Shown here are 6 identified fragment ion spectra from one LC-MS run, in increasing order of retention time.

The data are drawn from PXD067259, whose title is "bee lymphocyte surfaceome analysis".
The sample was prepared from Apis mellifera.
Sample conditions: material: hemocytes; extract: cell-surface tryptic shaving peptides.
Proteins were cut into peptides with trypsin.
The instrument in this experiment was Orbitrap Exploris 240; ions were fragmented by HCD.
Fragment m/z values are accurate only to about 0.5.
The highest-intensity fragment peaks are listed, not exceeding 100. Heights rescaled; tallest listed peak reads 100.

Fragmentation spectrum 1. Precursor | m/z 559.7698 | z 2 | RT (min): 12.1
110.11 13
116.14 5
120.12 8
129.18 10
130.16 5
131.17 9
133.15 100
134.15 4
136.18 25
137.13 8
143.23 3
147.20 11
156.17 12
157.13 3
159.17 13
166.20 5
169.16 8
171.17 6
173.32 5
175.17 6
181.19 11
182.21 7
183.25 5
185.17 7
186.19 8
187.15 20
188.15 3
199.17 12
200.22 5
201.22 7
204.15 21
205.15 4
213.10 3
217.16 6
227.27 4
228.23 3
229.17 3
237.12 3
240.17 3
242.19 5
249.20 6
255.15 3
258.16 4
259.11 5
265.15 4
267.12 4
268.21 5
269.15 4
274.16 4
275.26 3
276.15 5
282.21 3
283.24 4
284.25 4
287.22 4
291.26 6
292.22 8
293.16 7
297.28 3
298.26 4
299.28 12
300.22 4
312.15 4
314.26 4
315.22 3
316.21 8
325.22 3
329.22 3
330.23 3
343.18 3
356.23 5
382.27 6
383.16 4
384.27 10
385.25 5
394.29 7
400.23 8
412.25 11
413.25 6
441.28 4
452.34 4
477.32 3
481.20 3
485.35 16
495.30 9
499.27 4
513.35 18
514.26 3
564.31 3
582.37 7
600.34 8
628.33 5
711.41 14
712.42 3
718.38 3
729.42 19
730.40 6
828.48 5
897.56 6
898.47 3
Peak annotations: y1 at 133.15 | y2 at 204.15 | y3 at 291.26 | b2 at 199.17 | b4 at 343.18 | b5 at 400.23 | b6 at 513.35 | b7 at 600.34 | b8 at 729.42 | b9 at 828.48 | y1-NH3 at 116.14 | y2-H2O at 186.19 | y2-NH3 at 187.15 | y3-NH3 at 274.16 | b2-H2O at 181.19 | b3-H2O at 268.21 | b4-H2O at 325.22 | b5-H2O at 382.27 | b6-H2O at 495.30 | b7-H2O at 582.37 | b8-H2O at 711.41 | b10-H2O at 897.56 | a2 at 171.17 | a3 at 258.16 | a6 at 485.35 | b6 iso1 at 514.26 | b8-H2O iso1 at 712.42 | b8 iso1 at 730.40 | b10-H2O iso1 at 898.47
Suggested sequence: TPSGGISEVSAN (almost certain, 99%)
Matched intensity: 46%
From protein: Hemocytin isoform X1 (LOC411597, A0A7M7GRN2)

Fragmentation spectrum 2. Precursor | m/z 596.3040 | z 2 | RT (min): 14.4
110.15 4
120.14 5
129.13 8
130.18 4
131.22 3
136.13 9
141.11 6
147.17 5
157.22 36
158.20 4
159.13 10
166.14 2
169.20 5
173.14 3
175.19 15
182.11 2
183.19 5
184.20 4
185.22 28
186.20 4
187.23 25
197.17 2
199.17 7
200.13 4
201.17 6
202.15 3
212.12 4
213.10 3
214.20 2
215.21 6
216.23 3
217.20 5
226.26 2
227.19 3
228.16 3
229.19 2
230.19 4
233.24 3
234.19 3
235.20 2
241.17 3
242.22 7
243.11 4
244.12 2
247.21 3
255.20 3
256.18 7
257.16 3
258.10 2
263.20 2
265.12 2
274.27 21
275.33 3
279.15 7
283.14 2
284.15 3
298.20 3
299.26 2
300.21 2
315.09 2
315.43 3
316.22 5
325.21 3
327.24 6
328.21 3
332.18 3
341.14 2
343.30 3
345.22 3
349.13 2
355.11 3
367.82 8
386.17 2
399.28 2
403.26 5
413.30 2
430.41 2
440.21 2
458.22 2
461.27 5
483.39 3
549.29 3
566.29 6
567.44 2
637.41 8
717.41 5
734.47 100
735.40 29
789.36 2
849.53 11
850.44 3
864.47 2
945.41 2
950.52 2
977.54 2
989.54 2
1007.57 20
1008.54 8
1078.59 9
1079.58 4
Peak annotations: y1 at 175.19 | y2 at 274.27 | y3 at 403.26 | y4 at 566.29 | y5 at 637.41 | y6 at 734.47 | y7 at 849.53 | y8 at 950.52 | y9 at 1007.57 | y10 at 1078.59 | b2 at 185.22 | b3 at 242.22 | b4 at 343.30 | b5 at 458.22 | b8 at 789.36 | y6-NH3 at 717.41 | b4-H2O at 325.21 | a2 at 157.22 | imm(Y) at 136.13 | y4 iso1 at 567.44 | y6 iso1 at 735.40 | y7 iso1 at 850.44 | y9 iso1 at 1008.54 | y10 iso1 at 1079.58
Suggested sequence: LAGTDPAYEVR (almost certain, 99%)
Matched intensity: 54%
From protein: Microsomal triglyceride transfer protein large subunit (551250, A0A7M7R9P8)

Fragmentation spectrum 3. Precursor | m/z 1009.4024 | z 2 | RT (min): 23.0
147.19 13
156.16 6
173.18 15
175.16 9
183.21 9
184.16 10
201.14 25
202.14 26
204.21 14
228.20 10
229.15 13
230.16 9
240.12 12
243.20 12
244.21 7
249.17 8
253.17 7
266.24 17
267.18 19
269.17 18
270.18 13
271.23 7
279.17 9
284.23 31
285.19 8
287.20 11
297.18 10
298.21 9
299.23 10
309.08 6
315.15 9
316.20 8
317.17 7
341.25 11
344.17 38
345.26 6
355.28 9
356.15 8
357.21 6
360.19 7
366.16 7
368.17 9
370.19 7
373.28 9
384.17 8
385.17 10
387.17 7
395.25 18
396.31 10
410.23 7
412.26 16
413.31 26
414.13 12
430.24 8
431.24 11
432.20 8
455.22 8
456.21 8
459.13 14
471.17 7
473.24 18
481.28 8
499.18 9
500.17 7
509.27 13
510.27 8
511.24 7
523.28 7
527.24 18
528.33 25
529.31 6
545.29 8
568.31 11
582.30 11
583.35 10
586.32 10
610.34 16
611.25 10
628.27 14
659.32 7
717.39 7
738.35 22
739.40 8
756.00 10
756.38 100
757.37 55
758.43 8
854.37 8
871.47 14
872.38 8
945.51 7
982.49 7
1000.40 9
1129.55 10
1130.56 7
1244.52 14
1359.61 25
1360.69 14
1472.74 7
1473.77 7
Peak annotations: y1 at 147.19 | y2 at 284.23 | y3 at 413.31 | y4 at 528.33 | y5 at 659.32 | y6 at 756.38 | y7 at 871.47 | y9 at 1129.55 | y10 at 1244.52 | y11 at 1359.61 | y12 at 1472.74 | b3 at 202.14 | b4 at 315.15 | b5 at 430.24 | b6 at 545.29 | y2-H2O at 266.24 | y2-NH3 at 267.18 | y3-H2O at 395.25 | y6-H2O at 738.35 | y7-NH3 at 854.37 | y8-H2O at 982.49 | b3-H2O at 184.16 | b4-H2O at 297.18 | b5-H2O at 412.26 | b6-H2O at 527.24 | a4 at 287.20 | y4 iso1 at 529.31 | y6 iso1 at 757.37 | y7 iso1 at 872.38 | y9 iso1 at 1130.56 | y11 iso1 at 1360.69 | y12 iso1 at 1473.77
Suggested sequence: GGSLDDLDDEEDPMDEHK with an M+1 precursor (almost certain, 99%)
Matched intensity: 46%
From protein: Mitochondrial intermembrane space import and assembly protein 40-B (726337, A0A7M7GV56)

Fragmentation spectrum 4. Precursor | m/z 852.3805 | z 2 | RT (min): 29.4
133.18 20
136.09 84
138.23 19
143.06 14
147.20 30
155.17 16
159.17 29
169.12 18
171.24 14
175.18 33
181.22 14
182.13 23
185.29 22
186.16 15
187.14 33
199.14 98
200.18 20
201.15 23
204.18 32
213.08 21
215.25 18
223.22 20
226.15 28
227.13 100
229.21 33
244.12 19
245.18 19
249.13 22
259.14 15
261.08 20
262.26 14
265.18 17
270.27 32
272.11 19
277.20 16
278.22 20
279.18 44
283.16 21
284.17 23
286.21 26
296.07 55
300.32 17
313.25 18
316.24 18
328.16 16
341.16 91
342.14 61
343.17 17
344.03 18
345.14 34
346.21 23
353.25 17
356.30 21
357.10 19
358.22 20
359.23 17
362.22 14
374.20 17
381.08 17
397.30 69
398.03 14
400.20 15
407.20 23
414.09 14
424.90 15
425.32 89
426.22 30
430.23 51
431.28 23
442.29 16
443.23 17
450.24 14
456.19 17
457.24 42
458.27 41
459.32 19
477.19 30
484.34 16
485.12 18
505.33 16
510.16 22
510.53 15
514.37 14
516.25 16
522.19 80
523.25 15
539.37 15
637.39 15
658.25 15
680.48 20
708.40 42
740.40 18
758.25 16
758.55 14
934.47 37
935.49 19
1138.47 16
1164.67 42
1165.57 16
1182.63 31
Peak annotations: y1 at 182.13 | y2 at 296.07 | b2 at 175.18 | b6 at 637.39 | b7 at 708.40 | b9 at 934.47 | y2-H2O at 278.22 | b3-H2O at 270.27 | a2 at 147.20 | a4 at 397.30 | b4-H2O or y3-H2O at 407.20 | y3 or b4 at 425.32 | y4 or b5 at 522.19 | y10 or b11 at 1182.63 | imm(Y) at 136.09 | b9 iso1 at 935.49
Suggested sequence: SSLHPDAPEFTPENY (almost certain, 99%)
Matched intensity: 25%
From protein: Titin (LOC724192, A0A7M7FXL2)

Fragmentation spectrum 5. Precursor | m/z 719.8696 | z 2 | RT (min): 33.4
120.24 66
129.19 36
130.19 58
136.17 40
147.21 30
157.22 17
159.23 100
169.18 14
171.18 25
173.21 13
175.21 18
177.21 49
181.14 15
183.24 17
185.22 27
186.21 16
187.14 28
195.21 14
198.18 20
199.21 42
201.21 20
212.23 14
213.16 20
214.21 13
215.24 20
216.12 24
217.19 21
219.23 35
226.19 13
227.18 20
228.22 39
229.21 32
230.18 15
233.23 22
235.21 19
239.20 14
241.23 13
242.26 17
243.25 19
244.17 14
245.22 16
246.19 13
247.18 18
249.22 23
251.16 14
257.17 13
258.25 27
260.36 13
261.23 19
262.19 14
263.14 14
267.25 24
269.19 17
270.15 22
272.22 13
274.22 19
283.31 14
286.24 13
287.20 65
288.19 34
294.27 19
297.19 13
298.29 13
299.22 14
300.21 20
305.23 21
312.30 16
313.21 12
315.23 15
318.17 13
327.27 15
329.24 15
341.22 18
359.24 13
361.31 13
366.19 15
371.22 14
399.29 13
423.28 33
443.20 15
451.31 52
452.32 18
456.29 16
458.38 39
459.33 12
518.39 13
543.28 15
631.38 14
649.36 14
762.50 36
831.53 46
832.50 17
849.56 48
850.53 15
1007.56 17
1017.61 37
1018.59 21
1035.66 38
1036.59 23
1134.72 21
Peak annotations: y2 at 177.21 | y3 at 305.23 | b2 at 185.22 | b4 at 451.31 | b6 at 649.36 | b7 at 762.50 | b8 at 849.56 | b9 at 1035.66 | b10 at 1134.72 | b6-H2O at 631.38 | b8-H2O at 831.53 | b9-H2O at 1017.61 | a2 at 157.22 | a3 at 286.24 | a4 at 423.28 | imm(W) at 159.23 | b4 iso1 at 452.32 | b8-H2O iso1 at 832.50 | b8 iso1 at 850.53 | b9-H2O iso1 at 1018.59 | b9 iso1 at 1036.59
Suggested sequence: LAEHPTLSWVQSA (almost certain, 99%)
Matched intensity: 29%
From protein: Nuclear pore complex protein Nup133 (LOC411735, A0A7M7ITQ0)

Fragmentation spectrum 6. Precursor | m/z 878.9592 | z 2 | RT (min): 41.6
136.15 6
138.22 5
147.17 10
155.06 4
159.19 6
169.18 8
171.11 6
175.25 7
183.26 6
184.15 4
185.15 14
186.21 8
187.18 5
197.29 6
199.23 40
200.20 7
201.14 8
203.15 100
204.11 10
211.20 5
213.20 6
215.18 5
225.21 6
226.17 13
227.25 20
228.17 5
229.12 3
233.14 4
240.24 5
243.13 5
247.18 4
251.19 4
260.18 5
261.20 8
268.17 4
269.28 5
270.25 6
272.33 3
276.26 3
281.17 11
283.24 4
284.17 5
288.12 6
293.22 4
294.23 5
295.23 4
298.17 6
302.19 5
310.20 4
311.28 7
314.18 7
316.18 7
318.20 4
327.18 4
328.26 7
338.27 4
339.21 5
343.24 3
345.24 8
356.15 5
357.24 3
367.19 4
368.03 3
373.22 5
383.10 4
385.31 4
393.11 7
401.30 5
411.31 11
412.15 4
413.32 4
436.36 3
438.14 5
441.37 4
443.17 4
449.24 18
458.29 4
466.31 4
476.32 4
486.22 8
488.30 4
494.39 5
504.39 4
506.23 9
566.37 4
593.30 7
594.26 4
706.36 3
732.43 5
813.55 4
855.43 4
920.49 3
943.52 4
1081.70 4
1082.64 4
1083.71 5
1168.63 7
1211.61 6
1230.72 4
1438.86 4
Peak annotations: y2 at 203.15 | y3 at 302.19 | b2 at 227.25 | b3 at 328.26 | b7 at 732.43 | b10 at 1081.70 | b11 at 1168.63 | y2-H2O at 185.15 | y3-H2O at 284.17 | y4-H2O at 385.31 | b3-H2O at 310.20 | b4-H2O at 411.31 | a2 at 199.23 | a4 at 401.30 | a5 at 488.30 | imm(W) at 159.19 | b4-H2O iso1 at 412.15
Suggested sequence: LITTSTDVIHSWTVPS (almost certain, 99%)
Matched intensity: 35%